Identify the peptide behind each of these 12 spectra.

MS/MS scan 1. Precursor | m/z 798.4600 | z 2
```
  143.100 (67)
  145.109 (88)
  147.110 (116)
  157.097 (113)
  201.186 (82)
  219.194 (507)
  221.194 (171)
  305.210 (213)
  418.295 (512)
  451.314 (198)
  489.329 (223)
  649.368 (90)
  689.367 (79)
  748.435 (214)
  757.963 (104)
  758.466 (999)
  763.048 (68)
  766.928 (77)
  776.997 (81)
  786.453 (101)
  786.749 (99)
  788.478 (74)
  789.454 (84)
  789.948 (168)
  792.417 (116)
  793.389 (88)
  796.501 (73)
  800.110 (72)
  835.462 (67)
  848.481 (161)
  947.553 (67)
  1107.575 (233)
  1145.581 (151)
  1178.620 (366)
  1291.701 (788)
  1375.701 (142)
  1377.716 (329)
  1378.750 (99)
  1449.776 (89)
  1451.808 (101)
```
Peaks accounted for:
y1 +K[iTRAQ8plex]	451.31
y4 +SFY	848.48
y5 +V	947.55
y6 +C[Carbamidomethyl]	1107.58
y7 +A	1178.62
b1 +[iTRAQ8plex]-L	418.30
b2 +A	489.33
b3 +C[Carbamidomethyl]	649.37
b4 +V	748.44
b5 +S	835.46
b7 +FY	1145.58
prec-H2O^2	789.45
prec-NH3^2	789.95
cleaved tag	305.21
Putative peptide: [iTRAQ8plex]-LAC[Carbamidomethyl]VSFYK[iTRAQ8plex]
Probability: 0.99
Calculated monoisotopic mass: 1594.9003 Da; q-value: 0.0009

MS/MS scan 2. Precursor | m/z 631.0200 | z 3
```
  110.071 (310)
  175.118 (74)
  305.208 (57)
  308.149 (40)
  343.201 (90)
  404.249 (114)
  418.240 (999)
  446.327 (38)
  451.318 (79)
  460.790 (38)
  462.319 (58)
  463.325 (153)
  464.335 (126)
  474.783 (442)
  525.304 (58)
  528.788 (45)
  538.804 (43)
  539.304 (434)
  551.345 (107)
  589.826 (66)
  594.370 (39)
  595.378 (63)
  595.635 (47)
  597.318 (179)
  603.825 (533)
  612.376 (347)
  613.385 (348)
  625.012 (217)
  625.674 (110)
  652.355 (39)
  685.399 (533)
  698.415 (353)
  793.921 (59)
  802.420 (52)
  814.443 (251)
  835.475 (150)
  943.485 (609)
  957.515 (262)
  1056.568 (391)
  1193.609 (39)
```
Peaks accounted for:
y1 +R	175.12
y6	685.40
y6^2	343.20
y7 +E	814.44
y8 +E	943.49
y9 +L	1056.57
y9^2	528.79
y10 +H	1193.61
y10^2	597.32
b2 +[iTRAQ8plex]-VF	551.35
b3 +F	698.42
b4 +H	835.48
b4^2	418.24
b5^2 +L	474.78
b6^2 +E	539.30
b7^2 +E	603.83
b8^2 +P	652.36
b11^2 +TQA	802.42
b11-NH3^2	793.92
prec-H2O^3	625.01
H immonium	110.07
Putative peptide: [iTRAQ8plex]-VFFHLEEPTQALR
Probability: 0.99
Calculated monoisotopic mass: 1890.0306 Da; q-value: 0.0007

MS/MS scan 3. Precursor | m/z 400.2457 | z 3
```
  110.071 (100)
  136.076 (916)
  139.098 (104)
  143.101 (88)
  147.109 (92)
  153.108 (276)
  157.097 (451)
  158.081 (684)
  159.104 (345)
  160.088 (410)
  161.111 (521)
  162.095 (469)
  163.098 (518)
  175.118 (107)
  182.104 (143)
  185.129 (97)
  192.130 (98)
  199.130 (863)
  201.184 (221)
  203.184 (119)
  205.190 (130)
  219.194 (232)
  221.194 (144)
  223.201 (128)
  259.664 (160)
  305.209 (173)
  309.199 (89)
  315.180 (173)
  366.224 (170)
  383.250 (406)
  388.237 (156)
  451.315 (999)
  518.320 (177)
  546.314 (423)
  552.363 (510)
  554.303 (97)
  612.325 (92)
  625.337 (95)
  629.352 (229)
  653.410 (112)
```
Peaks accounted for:
y1 +R	175.12
y4 +HEL	554.30
y5 +A	625.34
H immonium	110.07
Putative peptide: [Acetyl]-VK[iTRAQ8plex]AHELR
Probability: 0.90
Calculated monoisotopic mass: 1197.7137 Da; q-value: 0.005

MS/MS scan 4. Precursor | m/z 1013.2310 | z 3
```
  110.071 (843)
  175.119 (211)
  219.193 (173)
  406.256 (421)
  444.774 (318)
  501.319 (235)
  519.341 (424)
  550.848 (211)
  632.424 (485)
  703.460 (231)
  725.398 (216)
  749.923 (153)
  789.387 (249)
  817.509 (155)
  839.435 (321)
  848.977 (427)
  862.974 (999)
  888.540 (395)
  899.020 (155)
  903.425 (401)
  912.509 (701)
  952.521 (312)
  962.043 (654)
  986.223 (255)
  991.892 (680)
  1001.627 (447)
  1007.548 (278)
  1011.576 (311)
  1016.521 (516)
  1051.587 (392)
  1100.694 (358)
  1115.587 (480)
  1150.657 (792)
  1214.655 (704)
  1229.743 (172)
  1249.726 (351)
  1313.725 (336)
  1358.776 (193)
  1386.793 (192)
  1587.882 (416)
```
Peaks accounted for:
y1 +R	175.12
y7	789.39
y8 +N	903.43
y9 +I	1016.52
y10 +V	1115.59
y11 +V	1214.66
y12 +V	1313.73
b1 +[iTRAQ8plex]-T	406.26
b2 +L	519.34
b3 +I	632.42
b4 +A	703.46
b5 +N	817.51
b6 +A	888.54
b7 +L	1001.63
b8 +V	1100.69
b9 +E	1229.74
b10 +E	1358.78
b13 +TGA	1587.88
b14^2 +H	862.97
b15^2 +V	912.51
b16^2 +V	962.04
b17^2 +V	1011.58
y8-CH4SO	839.44
y9-CH4SO	952.52
y10-CH4SO	1051.59
y11-CH4SO	1150.66
y12-CH4SO	1249.73
prec-CH4SO^3	991.89
prec-NH3^3	1007.55
H immonium	110.07
Putative peptide: [iTRAQ8plex]-TLIANALVEETGAHVVVINGPEIM[Oxidation]AR
Probability: 0.99
Calculated monoisotopic mass: 3036.6585 Da; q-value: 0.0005

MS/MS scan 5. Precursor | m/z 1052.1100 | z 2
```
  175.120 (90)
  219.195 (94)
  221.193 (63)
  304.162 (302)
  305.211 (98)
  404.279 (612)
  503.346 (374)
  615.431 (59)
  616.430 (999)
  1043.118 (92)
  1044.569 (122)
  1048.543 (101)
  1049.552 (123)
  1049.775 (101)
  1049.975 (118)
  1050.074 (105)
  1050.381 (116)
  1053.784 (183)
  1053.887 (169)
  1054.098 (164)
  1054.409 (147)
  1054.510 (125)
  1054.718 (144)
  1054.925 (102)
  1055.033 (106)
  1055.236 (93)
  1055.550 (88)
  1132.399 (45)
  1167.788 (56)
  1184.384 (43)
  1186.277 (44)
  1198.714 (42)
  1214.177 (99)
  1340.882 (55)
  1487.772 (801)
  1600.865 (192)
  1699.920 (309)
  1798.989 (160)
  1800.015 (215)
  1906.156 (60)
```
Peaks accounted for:
y1 +R	175.12
y2 +E	304.16
y13	1487.77
y14 +L	1600.87
y15 +V	1699.92
b1 +[iTRAQ8plex]-V	404.28
b2 +V	503.35
b3 +L	616.43
b8	1167.79
b14	1800.02
prec-H2O^2	1043.12
cleaved tag	305.21
Putative peptide: [iTRAQ8plex]-VVLPLEVIEAFAVDER
Probability: 0.90
Calculated monoisotopic mass: 2102.1930 Da; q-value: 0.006

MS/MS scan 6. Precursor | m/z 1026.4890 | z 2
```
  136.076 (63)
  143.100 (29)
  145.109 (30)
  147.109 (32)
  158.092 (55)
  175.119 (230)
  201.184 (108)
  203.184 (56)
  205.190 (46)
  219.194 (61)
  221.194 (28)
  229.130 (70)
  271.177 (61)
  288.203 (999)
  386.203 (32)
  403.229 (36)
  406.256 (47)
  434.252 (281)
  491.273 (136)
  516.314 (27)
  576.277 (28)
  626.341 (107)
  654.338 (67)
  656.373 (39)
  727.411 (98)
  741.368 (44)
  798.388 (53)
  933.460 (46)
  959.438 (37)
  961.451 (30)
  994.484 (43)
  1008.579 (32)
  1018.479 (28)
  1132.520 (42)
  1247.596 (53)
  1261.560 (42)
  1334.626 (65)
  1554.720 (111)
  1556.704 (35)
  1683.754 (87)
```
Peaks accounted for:
y1 +R	175.12
y2 +L	288.20
y3 +D	403.23
y4 +L	516.31
b1 +[iTRAQ8plex]-E	434.25
b2 +G	491.27
b3 +Y	654.34
b4 +S	741.37
b5 +G	798.39
b6 +Y	961.45
b7 +G	1018.48
b8 +N	1132.52
b9 +E	1261.56
y1-NH3	158.09
y2-NH3	271.18
y3-NH3	386.20
y6-CH4SO	656.37
y7-CH4SO	727.41
y12-CH4SO	1247.60
y13-CH4SO	1334.63
y15-CH4SO	1554.72
a1	406.26
a3	626.34
a6	933.46
prec-CH4SO^2	994.48
Y immonium	136.08
Putative peptide: [iTRAQ8plex]-EGYSGYGNEAGM[Oxidation]LDLR
Probability: 0.99
Calculated monoisotopic mass: 2050.9573 Da; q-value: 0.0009

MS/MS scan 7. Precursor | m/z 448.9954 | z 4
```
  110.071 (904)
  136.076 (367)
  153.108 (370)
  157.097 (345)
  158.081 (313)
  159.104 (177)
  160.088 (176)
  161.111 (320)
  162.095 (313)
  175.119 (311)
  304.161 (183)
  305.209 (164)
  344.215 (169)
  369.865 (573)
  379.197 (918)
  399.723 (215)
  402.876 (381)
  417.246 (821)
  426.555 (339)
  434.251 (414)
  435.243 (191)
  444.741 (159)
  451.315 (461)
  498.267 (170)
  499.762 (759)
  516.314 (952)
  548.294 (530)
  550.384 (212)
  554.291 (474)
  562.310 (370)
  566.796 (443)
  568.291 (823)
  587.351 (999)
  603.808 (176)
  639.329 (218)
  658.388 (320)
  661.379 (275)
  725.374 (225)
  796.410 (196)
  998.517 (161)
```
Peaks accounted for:
y1 +R	175.12
y2 +E	304.16
y3 +L	417.25
y4 +V	516.31
y5 +A	587.35
y6 +A	658.39
y9^2 +AEH	498.27
y10^2 +H	566.80
b1 +[iTRAQ8plex]-E	434.25
b2 +N	548.29
b3 +L	661.38
b4^2 +H	399.72
b5^2 +A	435.24
b6 +E	998.52
b6^2	499.76
b7^2 +H	568.29
b7^3	379.20
b8^2 +A	603.81
b8^3	402.88
b9^2 +A	639.33
b9^3	426.56
prec-NH3^4	444.74
H immonium	110.07
cleaved tag	305.21
Putative peptide: [iTRAQ8plex]-ENLHAEHAAVLER
Probability: 0.99
Calculated monoisotopic mass: 1791.9534 Da; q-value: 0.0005

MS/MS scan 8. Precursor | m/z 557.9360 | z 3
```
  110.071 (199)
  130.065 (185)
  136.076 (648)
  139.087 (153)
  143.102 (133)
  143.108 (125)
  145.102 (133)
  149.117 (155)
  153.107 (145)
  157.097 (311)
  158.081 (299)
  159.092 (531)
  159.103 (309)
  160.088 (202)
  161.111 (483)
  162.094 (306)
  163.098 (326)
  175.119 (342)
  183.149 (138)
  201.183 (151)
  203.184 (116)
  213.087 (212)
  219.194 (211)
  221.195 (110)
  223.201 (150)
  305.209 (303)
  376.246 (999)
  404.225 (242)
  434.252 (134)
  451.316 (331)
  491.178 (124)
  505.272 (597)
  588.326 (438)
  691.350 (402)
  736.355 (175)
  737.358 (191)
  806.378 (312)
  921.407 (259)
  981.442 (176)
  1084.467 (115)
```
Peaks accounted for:
y1 +R	175.12
y3 +TQ	404.23
y4 +T	505.27
y5 +W	691.35
y6 +D	806.38
y7 +D	921.41
y8 +Y	1084.47
b1 +[iTRAQ8plex]-A	376.25
b3 +PD	588.33
b6 +YDD	981.44
internal PD	213.09
internal PDYD	491.18
Y immonium	136.08
W immonium	159.09
Putative peptide: [iTRAQ8plex]-APDYDDWTTQR
Probability: 0.99
Calculated monoisotopic mass: 1670.7843 Da; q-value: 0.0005

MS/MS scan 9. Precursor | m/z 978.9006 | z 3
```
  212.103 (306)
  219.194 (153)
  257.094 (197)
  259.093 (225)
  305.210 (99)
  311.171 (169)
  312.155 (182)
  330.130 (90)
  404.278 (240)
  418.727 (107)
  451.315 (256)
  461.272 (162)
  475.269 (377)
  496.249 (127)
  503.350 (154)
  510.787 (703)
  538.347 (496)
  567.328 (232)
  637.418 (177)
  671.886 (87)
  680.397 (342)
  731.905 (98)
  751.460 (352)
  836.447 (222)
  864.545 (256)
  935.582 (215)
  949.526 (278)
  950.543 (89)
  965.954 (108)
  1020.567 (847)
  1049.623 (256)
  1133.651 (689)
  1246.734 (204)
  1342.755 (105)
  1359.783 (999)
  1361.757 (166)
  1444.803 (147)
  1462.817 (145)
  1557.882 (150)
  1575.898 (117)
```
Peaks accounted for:
y1 +K[iTRAQ8plex]	451.32
y2 +S	538.35
y3 +V	637.42
y4 +N	751.46
y5 +L	864.55
y6 +A	935.58
y7 +N	1049.62
y10 +PNV	1359.78
y10^2	680.40
b1 +[iTRAQ8plex]-V	404.28
b2 +V	503.35
b5 +GM[Oxidation]E	836.45
b6 +I	949.53
b7 +A	1020.57
b8 +L	1133.65
b9 +L	1246.73
b10 +D	1361.76
b11 +T	1462.82
b12 +L	1575.90
y10-NH3	1342.76
y10-NH3^2	671.89
b11-H2O	1444.80
b12-H2O	1557.88
internal PN	212.10
internal PNV	311.17
internal PNVNA	496.25
cleaved tag	305.21
Putative peptide: [iTRAQ8plex]-VVGM[Oxidation]EIALLDTLPNVNALNVSK[iTRAQ8plex]
Probability: 0.99
Calculated monoisotopic mass: 2933.6721 Da; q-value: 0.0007

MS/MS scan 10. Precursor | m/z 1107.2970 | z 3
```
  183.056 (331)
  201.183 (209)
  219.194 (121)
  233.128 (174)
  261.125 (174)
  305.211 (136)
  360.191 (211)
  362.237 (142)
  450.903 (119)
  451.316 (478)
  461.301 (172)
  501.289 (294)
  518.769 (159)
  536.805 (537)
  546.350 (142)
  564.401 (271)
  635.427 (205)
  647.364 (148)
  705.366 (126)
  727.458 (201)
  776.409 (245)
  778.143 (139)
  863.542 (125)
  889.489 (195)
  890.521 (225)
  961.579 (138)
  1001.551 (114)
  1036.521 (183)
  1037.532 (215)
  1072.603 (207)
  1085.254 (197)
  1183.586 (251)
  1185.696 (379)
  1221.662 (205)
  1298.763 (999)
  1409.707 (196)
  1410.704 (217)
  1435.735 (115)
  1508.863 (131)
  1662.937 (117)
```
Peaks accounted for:
y1 +K[iTRAQ8plex]	451.32
y2 +L	564.40
y3 +A	635.43
y5 +DL	863.54
y8 +NDE	1221.66
y12	1662.94
b2 +[iTRAQ8plex]-LQ	546.35
b6	1001.55
b7 +A	1072.60
b8 +L	1185.70
b9 +I	1298.76
internal PYV	360.19
cleaved tag	305.21
Putative peptide: [iTRAQ8plex]-LQVNNQALIPYVLNTLNDEDLALK[iTRAQ8plex]
Probability: 0.90
Calculated monoisotopic mass: 3318.8649 Da; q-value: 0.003

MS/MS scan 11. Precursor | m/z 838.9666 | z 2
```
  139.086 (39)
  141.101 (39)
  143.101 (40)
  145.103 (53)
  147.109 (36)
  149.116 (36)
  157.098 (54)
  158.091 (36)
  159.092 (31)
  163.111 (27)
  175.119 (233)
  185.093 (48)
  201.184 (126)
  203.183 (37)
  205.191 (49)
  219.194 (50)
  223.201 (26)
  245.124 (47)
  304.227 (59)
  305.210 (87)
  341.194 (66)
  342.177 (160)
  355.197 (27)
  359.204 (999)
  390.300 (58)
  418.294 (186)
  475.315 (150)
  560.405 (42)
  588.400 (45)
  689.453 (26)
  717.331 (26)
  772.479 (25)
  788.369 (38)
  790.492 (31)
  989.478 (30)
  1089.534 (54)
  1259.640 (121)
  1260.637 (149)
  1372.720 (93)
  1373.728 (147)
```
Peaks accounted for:
y1 +R	175.12
y3 +PS	359.20
y6 +WGD	717.33
y7 +A	788.37
y10 +TTV	1089.53
y12 +GI	1259.64
b1 +[iTRAQ8plex]-I	418.29
b2 +G	475.32
b3 +I	588.40
b4 +T	689.45
b5 +T	790.49
y1-NH3	158.09
y2-NH3	245.12
y3-H2O	341.19
y3-NH3	342.18
a1	390.30
a3	560.41
internal PS-CO	157.10
internal PS	185.09
W immonium	159.09
cleaved tag	305.21
y12 iso1	1260.64
Putative peptide: [iTRAQ8plex]-IGITTVAWGDPSR
Probability: 0.99
Calculated monoisotopic mass: 1675.9200 Da; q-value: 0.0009

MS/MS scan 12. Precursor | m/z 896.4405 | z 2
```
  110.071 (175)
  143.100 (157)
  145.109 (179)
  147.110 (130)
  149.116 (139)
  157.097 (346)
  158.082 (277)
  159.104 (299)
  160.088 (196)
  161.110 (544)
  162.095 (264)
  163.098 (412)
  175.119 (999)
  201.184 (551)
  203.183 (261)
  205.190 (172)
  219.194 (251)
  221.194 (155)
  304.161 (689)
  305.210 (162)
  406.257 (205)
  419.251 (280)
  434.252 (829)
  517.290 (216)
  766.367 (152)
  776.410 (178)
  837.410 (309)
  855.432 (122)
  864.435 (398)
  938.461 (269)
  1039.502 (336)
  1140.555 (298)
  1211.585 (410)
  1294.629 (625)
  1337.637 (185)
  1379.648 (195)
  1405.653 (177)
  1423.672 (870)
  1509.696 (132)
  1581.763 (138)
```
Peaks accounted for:
y1 +R	175.12
y2 +E	304.16
y6	766.37
y7 +A	837.41
y8 +T	938.46
y9 +T	1039.50
y10 +T	1140.56
y11 +A	1211.59
b1 +[iTRAQ8plex]-E	434.25
y12-CH4SO	1294.63
b2-CH4SO	517.29
a1	406.26
prec-CH4SO^2	864.44
cleaved tag	305.21
Putative peptide: [iTRAQ8plex]-EM[Oxidation]ATTTASFVEER
Probability: 0.99
Calculated monoisotopic mass: 1790.8663 Da; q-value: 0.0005

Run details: Sample from Phaeodactylum tricornutum. Digestion: trypsin. Spectrometer: LTQ Orbitrap Velos.